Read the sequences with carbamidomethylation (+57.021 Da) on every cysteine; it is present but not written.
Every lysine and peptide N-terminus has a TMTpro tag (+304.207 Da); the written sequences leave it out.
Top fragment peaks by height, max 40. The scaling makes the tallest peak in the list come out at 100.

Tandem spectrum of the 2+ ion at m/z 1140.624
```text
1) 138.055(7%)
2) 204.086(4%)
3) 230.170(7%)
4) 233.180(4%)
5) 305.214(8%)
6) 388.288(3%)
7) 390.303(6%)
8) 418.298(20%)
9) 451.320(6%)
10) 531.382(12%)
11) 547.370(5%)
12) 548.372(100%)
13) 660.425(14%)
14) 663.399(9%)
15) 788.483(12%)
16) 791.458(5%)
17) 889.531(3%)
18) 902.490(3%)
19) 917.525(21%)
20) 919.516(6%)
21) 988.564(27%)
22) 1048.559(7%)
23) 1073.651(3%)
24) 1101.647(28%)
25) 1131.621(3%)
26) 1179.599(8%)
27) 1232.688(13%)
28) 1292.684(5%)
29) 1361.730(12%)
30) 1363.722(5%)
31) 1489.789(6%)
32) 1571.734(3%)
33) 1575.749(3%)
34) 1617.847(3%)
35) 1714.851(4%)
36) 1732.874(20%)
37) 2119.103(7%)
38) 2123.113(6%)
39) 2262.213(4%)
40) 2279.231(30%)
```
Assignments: y1 = 451.32; y2 = 548.37; y3 = 663.40; y4 = 791.46; y5 = 919.52; y6 = 1048.56; y7 = 1179.60; y8 = 1292.68; y9 = 1363.72; b1 = 418.30; b2 = 531.38; b3 = 660.43; b4 = 788.48; b5 = 917.53; b6 = 988.56; b7 = 1101.65; b8 = 1232.69; b9 = 1361.73; b10 = 1489.79; b11 = 1617.85; b12 = 1732.87; y5-NH3 = 902.49; b12-H2O = 1714.85; a1 = 390.30; a5 = 889.53; a7 = 1073.65; parent-H2O(2+) = 1131.62; whole tag = 305.21
Shortlist: {"LLEQEALMEQQDPK": 0.99}
Modifications: only the fixed ones
Formula: C87[13C]14H168N20[15N]4O32S
Calculated monoisotopic mass: 2279.2328 Da
Backbone bonds with an ion: 13 of 13
From protein: Formin-like 2 (Fmnl2, A0ABK0LBX3)
Location: 1008-1021
Species: Rattus norvegicus
Order not fixed by the main ion series: none

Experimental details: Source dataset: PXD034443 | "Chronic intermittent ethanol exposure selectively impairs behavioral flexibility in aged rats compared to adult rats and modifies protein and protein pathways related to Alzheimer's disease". Species: Rattus norvegicus. Experimental condition: material: hippocampus; time: aged (70 weeks old at start); tmt mix: ethanol gavage and water gavage rats; fraction: 20. Enzyme used for proteolysis: trypsin. Analysis was carried out on Q Exactive HF.